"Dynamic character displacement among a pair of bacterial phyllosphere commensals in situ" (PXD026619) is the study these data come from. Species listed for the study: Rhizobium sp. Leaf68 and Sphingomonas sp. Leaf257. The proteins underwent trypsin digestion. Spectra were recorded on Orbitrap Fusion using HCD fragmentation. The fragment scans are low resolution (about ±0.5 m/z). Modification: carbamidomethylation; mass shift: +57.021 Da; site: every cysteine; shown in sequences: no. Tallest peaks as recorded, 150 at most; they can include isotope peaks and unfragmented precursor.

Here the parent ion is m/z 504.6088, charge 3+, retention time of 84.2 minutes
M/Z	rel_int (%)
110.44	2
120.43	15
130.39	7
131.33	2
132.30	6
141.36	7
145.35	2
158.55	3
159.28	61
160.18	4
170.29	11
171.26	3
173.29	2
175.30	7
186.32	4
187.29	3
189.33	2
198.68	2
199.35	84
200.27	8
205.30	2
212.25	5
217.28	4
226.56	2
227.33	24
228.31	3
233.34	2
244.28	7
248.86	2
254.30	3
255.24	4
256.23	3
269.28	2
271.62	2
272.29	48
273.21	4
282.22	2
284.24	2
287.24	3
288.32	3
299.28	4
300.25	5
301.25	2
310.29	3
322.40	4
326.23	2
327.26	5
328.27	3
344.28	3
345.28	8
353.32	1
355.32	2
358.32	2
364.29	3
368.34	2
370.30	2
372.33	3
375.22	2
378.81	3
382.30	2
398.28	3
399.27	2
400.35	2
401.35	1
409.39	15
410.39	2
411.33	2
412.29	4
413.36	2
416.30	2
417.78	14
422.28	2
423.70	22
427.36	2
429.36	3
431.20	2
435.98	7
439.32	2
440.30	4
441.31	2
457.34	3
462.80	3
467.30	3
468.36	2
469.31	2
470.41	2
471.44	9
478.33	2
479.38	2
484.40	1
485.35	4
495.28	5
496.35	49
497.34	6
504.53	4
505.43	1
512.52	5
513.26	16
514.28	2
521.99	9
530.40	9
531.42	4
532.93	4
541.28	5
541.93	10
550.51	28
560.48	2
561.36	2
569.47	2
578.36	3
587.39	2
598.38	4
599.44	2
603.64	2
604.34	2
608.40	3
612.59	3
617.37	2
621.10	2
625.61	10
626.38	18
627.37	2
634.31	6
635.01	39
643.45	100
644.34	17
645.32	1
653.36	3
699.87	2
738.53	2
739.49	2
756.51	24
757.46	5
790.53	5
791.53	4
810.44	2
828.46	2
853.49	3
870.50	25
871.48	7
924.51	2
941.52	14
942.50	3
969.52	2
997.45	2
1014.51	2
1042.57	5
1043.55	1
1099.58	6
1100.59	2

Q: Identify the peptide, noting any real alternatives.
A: LLWGTANLFSHPR, 99%

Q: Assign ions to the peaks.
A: 643.45 is y5+, 199.35 is a2+, 159.28 is imm(W), 496.35 is y4+, 272.29 is y2+, 550.51 is y10++, 870.50 is y7+, 756.51 is y6+ or b7+, 227.33 is b2+, 626.38 is y5-NH3+, 644.34 is y5+ isotope, 409.39 is y3+, 941.52 is y8+, 521.99 is y9++, 471.44 is y8++, 175.30 is y1+, 871.48 is y7+ isotope, 1099.58 is y10+, 497.34 is y4+ isotope, 1042.57 is y9+, 942.50 is y8+ isotope, 254.30 is y2-H2O+, 470.41 is b4+, 478.33 is y4-H2O+, 627.37 is y5-NH3+ isotope, 1100.59 is y10+ isotope, 410.39 is y3+ isotope, 1043.55 is y9+ isotope

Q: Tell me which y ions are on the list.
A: y1, y2, y3, y4, y5, y7, y8, y9 and y10.

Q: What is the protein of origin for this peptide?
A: Xylose isomerase (xylA, A0ABU5LPV6, Sphingomonas sanguinis), residues 138 to 150 (other genes whose proteins hold it: 2).

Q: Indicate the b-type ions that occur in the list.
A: b2 and b4.

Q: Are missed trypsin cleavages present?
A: None.